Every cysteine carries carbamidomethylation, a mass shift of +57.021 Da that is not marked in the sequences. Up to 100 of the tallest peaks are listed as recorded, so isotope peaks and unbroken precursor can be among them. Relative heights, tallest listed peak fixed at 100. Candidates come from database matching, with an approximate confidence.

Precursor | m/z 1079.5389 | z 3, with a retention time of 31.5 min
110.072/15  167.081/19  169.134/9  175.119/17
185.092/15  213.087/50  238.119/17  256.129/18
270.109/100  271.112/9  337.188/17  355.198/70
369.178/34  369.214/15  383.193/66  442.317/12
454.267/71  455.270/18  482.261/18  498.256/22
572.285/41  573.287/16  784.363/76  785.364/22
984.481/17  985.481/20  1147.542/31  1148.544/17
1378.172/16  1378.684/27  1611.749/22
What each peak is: 175.119 is y1 +R; 572.285 is y4 +SYF; 784.363 is y6 +PD; 984.481 is y8 +TV; 1147.542 is y9 +Y; 1611.749 is y13; 1378.172 is y23++; 369.178 is b4; 482.261 is b5 +L; 169.134 is a2; 454.267 is a5; 238.119 is int. PSA-H2O; 256.129 is int. PSA; 270.109 is int. PDG; 355.198 is int. GLPS; 369.214 is int. LPSA; 383.193 is int. PDGL; 498.256 is int. PSALE; 110.072 is H immonium; 271.112 is int. PDG M+1; 455.270 is a5 M+1; 573.287 is y4 M+1; 785.364 is y6 M+1; 985.481 is y8 M+1; 1148.544 is y9 M+1; 1378.684 is y23++ M+1
Best match: VPDGLPSALEQLYLEHNNVYTVPDSYFR
Confidence: probable, 90%
Chemical formula: C148H218N36O46 | Calculated mass: 3235.5826 Da | Error: +3.8 ppm | Bond coverage: 8 of 27 | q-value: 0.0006 | Source protein: Fibromodulin (Fmod, P50608) | Residues: 238-265 | Organism: Mus musculus | Precursor neutral mass: 3235.595 Da

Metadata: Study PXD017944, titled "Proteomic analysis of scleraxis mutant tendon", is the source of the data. Sample source (organism): Mus musculus. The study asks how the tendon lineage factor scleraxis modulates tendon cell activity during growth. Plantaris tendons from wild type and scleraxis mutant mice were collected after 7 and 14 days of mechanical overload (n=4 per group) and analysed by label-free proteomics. Sample conditions: material: plantaris tendon; genotype: wild type; treatment: mechanical overload; time: 14 days overload; extract: 4 M guanidine-HCl soluble fraction. The protein sample was treated with trypsin for digestion. The data come from Q Exactive.